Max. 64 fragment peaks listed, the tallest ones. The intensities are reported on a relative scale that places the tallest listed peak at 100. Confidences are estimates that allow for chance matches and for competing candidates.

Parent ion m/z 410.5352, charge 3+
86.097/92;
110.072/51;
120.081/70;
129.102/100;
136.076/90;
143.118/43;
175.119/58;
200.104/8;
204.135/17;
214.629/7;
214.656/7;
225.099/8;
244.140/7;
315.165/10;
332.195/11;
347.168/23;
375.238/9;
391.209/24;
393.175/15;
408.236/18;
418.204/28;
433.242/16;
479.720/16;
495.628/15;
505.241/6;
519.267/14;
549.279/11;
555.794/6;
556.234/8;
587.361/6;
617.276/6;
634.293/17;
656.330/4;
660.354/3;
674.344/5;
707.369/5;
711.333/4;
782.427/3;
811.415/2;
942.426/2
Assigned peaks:
* 120.081 = Imm-F
* 129.102 = y1-H2O
* 136.076 = Imm-Y
* 244.140 = b2
* 315.165 = y3-NH3
* 332.195 = y3
* 347.168 = y6-H2O++
* 391.209 = b3
* 433.242 = y4
* 519.267 = b4
* 617.276 = b5-NH3
* 634.293 = b5
* 711.333 = y6
Candidate: RSFQDYTGQK (prob. 98%)
Formula: C53H80N16O18; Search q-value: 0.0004; Protein: Zinc finger CCHC domain-containing protein 17 (Zcchc17, Q9ESX4); Location: 113-122; Species: Mus musculus; Observed mass: 1228.584 Da; Residues whose order the peaks leave open: R1-S2, G8-K10

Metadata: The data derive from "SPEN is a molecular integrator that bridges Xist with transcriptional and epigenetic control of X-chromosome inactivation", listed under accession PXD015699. Species of origin: Mus musculus. Experimental condition: material: nuclear extract; extract: GFP-trap immunoprecipitate. Protein digestion was performed with trypsin. MS/MS on Q Exactive HF-X, fragmentation by HCD.